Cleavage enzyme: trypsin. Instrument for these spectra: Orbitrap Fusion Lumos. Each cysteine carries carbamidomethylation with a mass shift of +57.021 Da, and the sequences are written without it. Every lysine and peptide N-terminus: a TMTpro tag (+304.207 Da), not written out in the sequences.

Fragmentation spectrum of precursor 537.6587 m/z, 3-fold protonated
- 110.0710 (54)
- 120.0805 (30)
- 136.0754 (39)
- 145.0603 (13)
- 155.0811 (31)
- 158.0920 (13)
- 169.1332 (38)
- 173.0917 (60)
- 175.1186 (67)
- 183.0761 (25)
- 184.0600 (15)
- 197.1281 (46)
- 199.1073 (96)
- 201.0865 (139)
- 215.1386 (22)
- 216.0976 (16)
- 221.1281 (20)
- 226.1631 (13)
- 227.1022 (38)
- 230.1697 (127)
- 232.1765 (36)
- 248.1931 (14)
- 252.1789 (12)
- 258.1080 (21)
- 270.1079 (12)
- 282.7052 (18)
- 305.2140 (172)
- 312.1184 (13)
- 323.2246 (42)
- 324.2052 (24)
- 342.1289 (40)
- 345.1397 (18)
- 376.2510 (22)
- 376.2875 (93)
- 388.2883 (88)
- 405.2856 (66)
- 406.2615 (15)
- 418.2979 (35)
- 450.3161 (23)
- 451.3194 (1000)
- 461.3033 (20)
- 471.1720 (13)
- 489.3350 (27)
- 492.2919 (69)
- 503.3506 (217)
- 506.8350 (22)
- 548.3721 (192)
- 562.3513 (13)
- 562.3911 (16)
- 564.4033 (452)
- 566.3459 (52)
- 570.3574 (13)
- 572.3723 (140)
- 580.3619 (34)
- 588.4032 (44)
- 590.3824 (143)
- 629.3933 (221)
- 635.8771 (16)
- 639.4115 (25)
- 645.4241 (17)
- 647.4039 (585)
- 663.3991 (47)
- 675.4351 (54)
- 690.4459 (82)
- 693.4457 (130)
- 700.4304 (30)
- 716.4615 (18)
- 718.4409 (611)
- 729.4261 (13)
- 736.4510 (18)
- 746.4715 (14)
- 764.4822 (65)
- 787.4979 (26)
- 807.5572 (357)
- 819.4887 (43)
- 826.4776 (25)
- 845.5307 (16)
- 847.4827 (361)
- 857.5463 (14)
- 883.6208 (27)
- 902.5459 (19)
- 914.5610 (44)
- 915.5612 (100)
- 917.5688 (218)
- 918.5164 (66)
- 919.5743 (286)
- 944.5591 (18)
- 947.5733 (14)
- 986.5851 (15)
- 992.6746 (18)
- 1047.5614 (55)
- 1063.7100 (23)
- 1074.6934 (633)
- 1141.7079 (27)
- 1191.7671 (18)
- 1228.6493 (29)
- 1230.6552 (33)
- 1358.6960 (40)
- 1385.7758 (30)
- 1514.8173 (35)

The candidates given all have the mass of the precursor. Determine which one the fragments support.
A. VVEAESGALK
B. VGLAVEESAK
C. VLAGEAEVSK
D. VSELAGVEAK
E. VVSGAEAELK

(E)

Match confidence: 0.99
Ion assignments:
451.3194	y1
718.4409	b5
647.4039	b4
564.4033	y2
847.4827	b6
629.3933	b4-H2O
503.3506	b2
305.2140	tag ion
590.3824	b3
572.3723	b3-H2O
201.0865	int AE
693.4457	y3
376.2875	a1
690.4459	a5
918.5164	b7
764.4822	y4
173.0917	int AE-CO
1047.5614	b8
675.4351	y3-H2O
819.4887	a6
700.4304	b5-H2O
183.0761	int AE-H2O
258.1080	int GAE
282.7052	y2++
345.1397	int SGAE
216.0976	int SGA
562.3911	a3
746.4715	y4-H2O
226.1631	y1++
145.0603	int SG